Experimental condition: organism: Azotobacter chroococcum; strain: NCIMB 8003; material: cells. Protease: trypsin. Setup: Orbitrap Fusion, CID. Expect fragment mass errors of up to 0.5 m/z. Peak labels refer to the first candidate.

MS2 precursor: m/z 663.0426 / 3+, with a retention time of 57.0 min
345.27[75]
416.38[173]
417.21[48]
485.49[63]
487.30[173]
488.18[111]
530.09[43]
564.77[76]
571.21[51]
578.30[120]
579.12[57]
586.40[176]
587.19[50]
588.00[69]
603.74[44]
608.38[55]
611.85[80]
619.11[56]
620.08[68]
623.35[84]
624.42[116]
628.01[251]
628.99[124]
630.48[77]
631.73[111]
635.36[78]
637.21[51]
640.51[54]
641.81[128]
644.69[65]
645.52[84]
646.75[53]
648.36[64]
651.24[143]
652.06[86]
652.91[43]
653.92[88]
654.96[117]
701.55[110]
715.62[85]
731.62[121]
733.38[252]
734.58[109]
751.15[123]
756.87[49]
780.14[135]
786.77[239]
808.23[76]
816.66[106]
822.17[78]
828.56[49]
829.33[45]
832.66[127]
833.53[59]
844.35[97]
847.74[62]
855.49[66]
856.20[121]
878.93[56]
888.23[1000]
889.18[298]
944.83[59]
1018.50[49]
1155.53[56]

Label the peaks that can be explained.
345.27: y3, 416.38: y4, 417.21: y4 isotope, 485.49: b9++, 487.30: y5, 578.30: b11++, 586.40: y6, 588.00: y11++, 623.35: y12++, 628.01: b12++, 701.55: b13++, 715.62: y14++, 733.38: y7, 734.58: y7 isotope, 751.15: b14++, 780.14: y15++, 786.77: b15++, 822.17: b16++, 832.66: y8, 833.53: y8 isotope, 844.35: y16++, 888.23: y17++, 944.83: y18++, 1018.50: y10, 1155.53: b11

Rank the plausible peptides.
VLSEELAARGEVFVAAPTK
Reliability: secure, 99%

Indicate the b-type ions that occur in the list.
b9, b11, b12, b13, b14, b15 and b16.

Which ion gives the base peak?
m/z 888.23 corresponds to y17++, i.e. the last 17 residues (SEELAARGEVFVAAPTK), charge 2+.

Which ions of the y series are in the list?
y3, y4, y5, y6, y7, y8, y10, y11, y12, y14, y15, y16, y17 and y18.

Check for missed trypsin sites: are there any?
Yes; the enzyme missed 1, after R9.